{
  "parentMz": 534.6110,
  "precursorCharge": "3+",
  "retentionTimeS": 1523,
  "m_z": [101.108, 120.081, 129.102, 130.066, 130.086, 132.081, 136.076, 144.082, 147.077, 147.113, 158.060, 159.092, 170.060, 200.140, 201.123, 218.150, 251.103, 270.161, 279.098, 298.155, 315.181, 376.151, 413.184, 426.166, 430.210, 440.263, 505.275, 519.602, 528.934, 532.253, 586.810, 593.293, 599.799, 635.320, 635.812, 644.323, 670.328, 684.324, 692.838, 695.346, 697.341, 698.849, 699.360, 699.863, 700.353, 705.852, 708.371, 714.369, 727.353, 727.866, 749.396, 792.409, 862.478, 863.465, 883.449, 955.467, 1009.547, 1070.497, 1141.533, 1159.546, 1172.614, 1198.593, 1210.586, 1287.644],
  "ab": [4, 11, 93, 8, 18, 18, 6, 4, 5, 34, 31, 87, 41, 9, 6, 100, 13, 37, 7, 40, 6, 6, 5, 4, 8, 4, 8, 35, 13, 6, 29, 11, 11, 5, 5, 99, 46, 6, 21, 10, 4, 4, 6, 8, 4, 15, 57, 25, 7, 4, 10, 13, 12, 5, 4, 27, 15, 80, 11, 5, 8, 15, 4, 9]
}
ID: WKDYFIRPYDAK (0.99)
Modifications: none | Error: +4.6 ppm | Bond coverage: 10 of 11 | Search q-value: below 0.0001 | From protein: Phenylalanine--tRNA ligase alpha subunit (pheS, Q6LX56) | Taxon: Methanococcus maripaludis | Order taken from the database: P8-Y9
Ion assignments:
* 101.11 = imm K
* 120.08 = imm F
* 129.10 = y1-H2O
* 130.09 = y1-NH3
* 136.08 = imm Y
* 147.11 = y1
* 159.09 = imm W
* 200.14 = y2-H2O
* 201.12 = y2-NH3
* 218.15 = y2
* 251.10 = internal DY-CO
* 279.10 = internal DY
* 298.16 = b2-NH3
* 315.18 = b2
* 376.15 = internal PYD
* 413.18 = b3-NH3
* 426.17 = internal DYF
* 430.21 = b3
* 528.93 = precursor-NH3^3
* 532.25 = internal RPYD
* 586.81 = y9^2
* 593.29 = y5
* 635.32 = b9^2
* 635.81 = y10-NH3^2
* 644.32 = y10^2
* 684.32 = b10-NH3^2
* 692.84 = b10^2
* 699.36 = y11-H2O^2
* 699.86 = y11-NH3^2
* 708.37 = y11^2
* 749.40 = y6
* 862.48 = y7
* 1009.55 = y8
* 1172.61 = y9
* 1287.64 = y10

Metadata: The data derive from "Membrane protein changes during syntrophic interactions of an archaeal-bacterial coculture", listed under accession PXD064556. Species in the dataset: Nitratidesulfovibrio vulgaris str. Hildenborough and Methanococcus maripaludis S2. Experimental condition: treatment: monoculture; material: whole cells; medium: CCMA medium, anaerobic, 37 °C; time: stationary phase. Protease used: trypsin. The mass spectrometer used was Orbitrap Exploris 480, with HCD as the fragmentation method.